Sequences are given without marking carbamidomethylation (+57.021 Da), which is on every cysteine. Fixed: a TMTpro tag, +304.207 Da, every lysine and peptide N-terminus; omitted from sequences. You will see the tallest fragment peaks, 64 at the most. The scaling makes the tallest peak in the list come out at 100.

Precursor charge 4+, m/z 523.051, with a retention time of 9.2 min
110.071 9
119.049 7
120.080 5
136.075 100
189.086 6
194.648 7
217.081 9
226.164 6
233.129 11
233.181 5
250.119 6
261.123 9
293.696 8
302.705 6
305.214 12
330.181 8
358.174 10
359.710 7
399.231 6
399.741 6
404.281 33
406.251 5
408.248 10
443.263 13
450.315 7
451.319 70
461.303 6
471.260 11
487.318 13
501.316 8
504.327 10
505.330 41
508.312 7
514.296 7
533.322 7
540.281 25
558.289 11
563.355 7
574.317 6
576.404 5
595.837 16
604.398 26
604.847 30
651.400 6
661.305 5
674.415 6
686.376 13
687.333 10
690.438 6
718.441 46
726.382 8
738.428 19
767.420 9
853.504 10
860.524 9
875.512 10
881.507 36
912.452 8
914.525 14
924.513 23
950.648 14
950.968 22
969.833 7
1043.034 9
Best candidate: VTVNYPPYISEAK
Estimated confidence: very high
Competing matches: none found
Modifications: only the fixed ones | Formula: C85[13C]14H155N17[15N]4O27 | Theoretical neutral mass: 2088.1752 Da | Backbone bonds with an ion: 8 of 12 | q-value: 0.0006 | Species: Homo sapiens | Measured neutral mass: 2088.175 Da | Residues the ladder does not order: P6-I9, E11-A12
Fragment matches: imm Y 136.075; int SE-CO 189.086; int SE 217.081; y1++ 226.164; int YP-CO 233.129; int YP 261.123; tag ion 305.214; int YPP 358.174; b1+ 404.281; y1+ 451.319; int PPYI 471.260; b2-H2O+ 487.318; b2+ 505.330; int PPYIS 558.289; a3+ 576.404; y8-H2O++ 595.837; b3+ 604.398; y8++ 604.847; y3+ 651.400; y9++ 686.376; int PPYISE 687.333; b4+ 718.441; y4+ 738.428; a5+ 853.504; b5+ 881.507

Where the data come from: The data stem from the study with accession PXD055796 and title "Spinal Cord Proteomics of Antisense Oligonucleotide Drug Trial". Sampled organism(s): Homo sapiens. Recorded for this sample: run type: fraction series; material: spinal cord tissue; extract: high-pH reversed-phase peptide fraction; fraction: 05. The peptides come from proteins digested with trypsin. These are HCD spectra acquired on Orbitrap Astral.